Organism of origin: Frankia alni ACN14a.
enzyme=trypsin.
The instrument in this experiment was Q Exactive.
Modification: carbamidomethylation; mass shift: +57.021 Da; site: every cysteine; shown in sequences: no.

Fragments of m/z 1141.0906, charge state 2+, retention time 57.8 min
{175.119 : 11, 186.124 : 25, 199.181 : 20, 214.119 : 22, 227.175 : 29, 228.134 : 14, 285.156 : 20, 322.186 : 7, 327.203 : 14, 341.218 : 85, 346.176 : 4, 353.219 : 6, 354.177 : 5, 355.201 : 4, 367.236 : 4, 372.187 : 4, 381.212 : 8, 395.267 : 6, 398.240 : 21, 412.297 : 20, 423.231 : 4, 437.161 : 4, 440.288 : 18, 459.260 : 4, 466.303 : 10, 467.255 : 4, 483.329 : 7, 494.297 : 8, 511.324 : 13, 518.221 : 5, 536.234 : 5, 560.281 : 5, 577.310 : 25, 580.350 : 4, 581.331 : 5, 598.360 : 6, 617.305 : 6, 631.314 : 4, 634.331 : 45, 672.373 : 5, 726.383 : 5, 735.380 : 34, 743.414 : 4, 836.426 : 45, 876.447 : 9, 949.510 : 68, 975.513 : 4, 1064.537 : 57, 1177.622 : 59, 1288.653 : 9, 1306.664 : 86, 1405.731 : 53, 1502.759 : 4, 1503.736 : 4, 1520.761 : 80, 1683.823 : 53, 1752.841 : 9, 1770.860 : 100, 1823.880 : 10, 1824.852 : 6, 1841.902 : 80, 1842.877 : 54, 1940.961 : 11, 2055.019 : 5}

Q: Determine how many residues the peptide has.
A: The peptide is 21 residues long.

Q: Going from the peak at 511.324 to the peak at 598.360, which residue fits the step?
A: The separation is 87.036, consistent with serine (S) at residue mass 87.032.

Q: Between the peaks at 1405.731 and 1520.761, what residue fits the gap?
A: The match is aspartate (D): gap 115.030, residue mass 115.027.

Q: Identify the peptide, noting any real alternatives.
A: {"LLNVASYDVELDLTTGPGTFR": "very high"}

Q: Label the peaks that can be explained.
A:
175.119: y1
322.186: y2
423.231: y3
577.310: y5
634.331: y6
735.380: y7
836.426: y8
949.510: y9
1064.537: y10
1177.622: y11
1306.664: y12
1405.731: y13
1520.761: y14
1683.823: y15
1770.860: y16
1841.902: y17
1940.961: y18
2055.019: y19
227.175: b2
341.218: b3
440.288: b4
511.324: b5
598.360: b6
876.447: b8
975.513: b9
560.281: y5-NH3
617.305: y6-NH3
1288.653: y12-H2O
1502.759: y14-H2O
1503.736: y14-NH3
1752.841: y16-H2O
1823.880: y17-H2O
1824.852: y17-NH3
494.297: b5-NH3
580.350: b6-H2O
581.331: b6-NH3
743.414: b7-H2O
199.181: a2
483.329: a5
186.124: int. NV-CO
214.119: int. NV
228.134: int. LN
285.156: int. NVA
327.203: int. LNV
372.187: int. NVAS
398.240: int. LNVA

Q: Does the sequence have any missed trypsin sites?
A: None.